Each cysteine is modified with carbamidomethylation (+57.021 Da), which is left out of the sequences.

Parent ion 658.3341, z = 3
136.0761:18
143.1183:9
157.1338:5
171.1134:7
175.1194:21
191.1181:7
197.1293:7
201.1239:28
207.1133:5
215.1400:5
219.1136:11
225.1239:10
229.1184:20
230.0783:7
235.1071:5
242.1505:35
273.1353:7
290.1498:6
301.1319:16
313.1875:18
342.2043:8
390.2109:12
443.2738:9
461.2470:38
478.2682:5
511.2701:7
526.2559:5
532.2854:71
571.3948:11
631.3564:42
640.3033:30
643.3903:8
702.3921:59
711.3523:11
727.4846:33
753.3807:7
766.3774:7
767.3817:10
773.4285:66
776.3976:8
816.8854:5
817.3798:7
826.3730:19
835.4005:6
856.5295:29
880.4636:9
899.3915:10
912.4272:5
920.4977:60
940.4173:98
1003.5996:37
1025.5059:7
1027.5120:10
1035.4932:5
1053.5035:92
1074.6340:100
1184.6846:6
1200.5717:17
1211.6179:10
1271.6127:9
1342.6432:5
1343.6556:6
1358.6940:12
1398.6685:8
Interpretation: HYPLEADNIFAAVAATNR
How sure: 99%
Modified residues: none | Calculated monoisotopic mass: 1971.9803 Da | Share of listed intensity explained: 65% | Cleavages seen: 14 of 17 | Observed mass: 1971.980 Da | Order taken from the database: H1-Y2, P3-L4, T16-N17
Fragment ions: y1 (175.1194), y3 (390.2109), y4 (461.2470), y5 (532.2854), y6 (631.3564), y7 (702.3921), y8 (773.4285), y9 (920.4977), b2 (301.1319), b4 (511.2701), b5 (640.3033), b6 (711.3523), b7 (826.3730), b8 (940.4173), b9 (1053.5035), b10 (1200.5717), b11 (1271.6127), b12 (1342.6432), b9-H2O (1035.4932), a2 (273.1353), a8 (912.4272), a9 (1025.5059), int AV-CO (143.1183), int AV (171.1134), int FA-CO (191.1181), int FA (219.1136), int DN (230.0783), int AAV (242.1505), int FAA (290.1498), int AAVA (313.1875), int PLEAD (526.2559), immonium Y (136.0761), b12 iso1 (1343.6556)

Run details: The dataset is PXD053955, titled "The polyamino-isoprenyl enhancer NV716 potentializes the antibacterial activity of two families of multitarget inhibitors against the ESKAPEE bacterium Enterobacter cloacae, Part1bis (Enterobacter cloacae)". Species: Enterobacter cloacae. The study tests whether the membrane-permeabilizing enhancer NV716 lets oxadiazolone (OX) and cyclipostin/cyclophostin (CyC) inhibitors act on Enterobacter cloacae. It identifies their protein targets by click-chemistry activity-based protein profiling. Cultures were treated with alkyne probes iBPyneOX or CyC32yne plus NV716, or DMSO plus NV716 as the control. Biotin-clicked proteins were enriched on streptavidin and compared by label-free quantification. The sample: strain: ATCC 23355; material: cell lysate; extract: streptavidin enrichment of click-labelled proteins. Proteolysis was carried out with trypsin. These spectra were measured on Q Exactive Plus. Note that fragments of known charge are reported as if singly charged.